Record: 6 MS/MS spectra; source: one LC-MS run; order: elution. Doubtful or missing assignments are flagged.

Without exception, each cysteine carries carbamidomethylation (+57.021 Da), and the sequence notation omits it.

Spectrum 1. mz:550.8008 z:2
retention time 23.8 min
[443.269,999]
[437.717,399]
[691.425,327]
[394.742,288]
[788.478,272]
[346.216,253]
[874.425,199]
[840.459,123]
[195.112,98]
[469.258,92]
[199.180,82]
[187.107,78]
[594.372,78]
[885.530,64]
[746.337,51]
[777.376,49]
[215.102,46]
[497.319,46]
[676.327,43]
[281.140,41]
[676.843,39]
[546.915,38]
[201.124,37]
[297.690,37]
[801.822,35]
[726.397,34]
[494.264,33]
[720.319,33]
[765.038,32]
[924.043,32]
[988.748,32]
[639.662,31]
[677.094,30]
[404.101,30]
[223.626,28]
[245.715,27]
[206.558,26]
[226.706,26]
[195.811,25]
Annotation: 199.180 = a(2), 437.717 = y(7)(2+), 494.264 = y(8)(2+), 676.327 = y(5), 777.376 = y(6), 874.425 = y(7)
Interpretation: LLPTEEDRK [98%]
Error: -0.3 ppm; Intensity explained: 19%
Apparently also in the isolation window: DVPPPPPKPR, 2+, precursor 550.32. Ions: 215.102 = b(2), 497.319 = y(4), 594.372 = y(5), 691.425 = y(6), 788.478 = y(7), 885.530 = y(8)

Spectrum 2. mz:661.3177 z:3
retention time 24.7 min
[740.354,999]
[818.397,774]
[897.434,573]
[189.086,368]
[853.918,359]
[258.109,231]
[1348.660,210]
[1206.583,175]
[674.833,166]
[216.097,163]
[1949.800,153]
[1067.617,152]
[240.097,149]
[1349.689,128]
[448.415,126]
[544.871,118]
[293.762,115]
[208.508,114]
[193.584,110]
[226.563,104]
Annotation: 189.086 = b(2), 216.097 = int(SAG), 258.109 = b(3)-18, 674.833 = y(12)(2+), 740.354 = y(13)(2+), 818.397 = y(15)(2+), 853.918 = y(16)(2+), 897.434 = y(17)(2+), 1206.583 = y(10), 1348.660 = y(12)
Interpretation: TSSAGVMAASEEAEKEKEK [90%]
Error: +0.1 ppm; Intensity explained: 76%

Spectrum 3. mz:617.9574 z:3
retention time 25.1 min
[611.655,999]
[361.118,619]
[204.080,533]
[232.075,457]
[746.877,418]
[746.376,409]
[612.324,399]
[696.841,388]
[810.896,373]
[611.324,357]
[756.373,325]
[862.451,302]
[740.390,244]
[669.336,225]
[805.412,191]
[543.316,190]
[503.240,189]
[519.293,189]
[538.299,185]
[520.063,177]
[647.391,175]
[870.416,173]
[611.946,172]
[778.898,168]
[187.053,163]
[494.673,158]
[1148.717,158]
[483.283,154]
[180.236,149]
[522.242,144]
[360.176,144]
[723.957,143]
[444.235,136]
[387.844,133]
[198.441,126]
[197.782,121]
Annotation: 204.080 = a(2), 232.075 = b(2), 361.118 = b(3), 519.293 = y(4), 647.391 = y(5), 696.841 = y(12)(2+), 746.376 = y(13)(2+), 746.877 = y(13)(2+)+i, 778.898 = y(14)-64(2+), 810.896 = y(14)(2+)
Interpretation: CAEVSGCGPWTKPM[Oxidation]KK [90%]
Error: +1.4 ppm; Intensity explained: 39%

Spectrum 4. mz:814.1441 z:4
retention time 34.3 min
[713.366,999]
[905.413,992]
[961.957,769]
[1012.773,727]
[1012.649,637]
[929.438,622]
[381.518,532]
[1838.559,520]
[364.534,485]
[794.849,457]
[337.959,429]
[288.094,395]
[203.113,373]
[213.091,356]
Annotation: 713.366 = y(6), 905.413 = b(18)(2+), 929.438 = y(8), 961.957 = b(19)(2+)
Interpretation: APKPGPQSGRQSCENSAGLTSLTSEPWGPEK [60%]

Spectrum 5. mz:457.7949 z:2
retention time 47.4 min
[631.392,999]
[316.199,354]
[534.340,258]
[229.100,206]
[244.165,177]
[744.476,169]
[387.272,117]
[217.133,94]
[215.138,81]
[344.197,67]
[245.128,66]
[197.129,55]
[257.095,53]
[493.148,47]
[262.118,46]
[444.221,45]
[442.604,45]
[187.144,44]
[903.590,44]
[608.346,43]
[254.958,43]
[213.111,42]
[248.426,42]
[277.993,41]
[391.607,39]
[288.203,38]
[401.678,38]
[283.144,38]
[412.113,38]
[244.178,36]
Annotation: 217.133 = int(PF-28), 245.128 = int(PF), 288.203 = y(2), 316.199 = y(5)(2+), 344.197 = int(PFV), 387.272 = y(3), 534.340 = y(4), 631.392 = y(5), 744.476 = y(6)
Interpretation: GILPFVIR [99%]
Error: +0.4 ppm; Intensity explained: 64%

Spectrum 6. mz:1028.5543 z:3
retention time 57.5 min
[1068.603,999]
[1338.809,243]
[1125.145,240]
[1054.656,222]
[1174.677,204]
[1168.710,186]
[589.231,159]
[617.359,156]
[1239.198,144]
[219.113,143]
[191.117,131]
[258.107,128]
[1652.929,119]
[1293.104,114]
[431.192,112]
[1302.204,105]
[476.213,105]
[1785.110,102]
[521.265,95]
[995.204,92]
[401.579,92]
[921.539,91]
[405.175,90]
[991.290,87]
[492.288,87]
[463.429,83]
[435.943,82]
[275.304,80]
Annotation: 191.117 = a(2), 219.113 = b(2), 258.107 = int(ADA), 405.175 = b(4), 431.192 = int(AMEV), 476.213 = b(5), 617.359 = y(5), 1054.656 = y(9), 1068.603 = y(20)(2+), 1125.145 = y(21)(2+), 1168.710 = y(10), 1174.677 = y(22)(2+), 1239.198 = y(23)(2+), 1338.809 = y(12), 1652.929 = y(15)
Interpretation: AFADAMEVIPTTLAENAGLNPIKVVTELR [90%]
Error: +1.2 ppm; Intensity explained: 72%

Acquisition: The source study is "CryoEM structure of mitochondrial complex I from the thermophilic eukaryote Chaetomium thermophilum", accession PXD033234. Source organism: Thermochaetoides thermophila. Mitochondrial complex I was purified from the thermophilic fungus Chaetomium thermophilum for a cryo-EM structure study. A single proteomic run checks the protein composition of the purified complex. Proteins were digested with trypsin. Acquisition details: instrument Orbitrap Fusion Lumos, fragmentation HCD.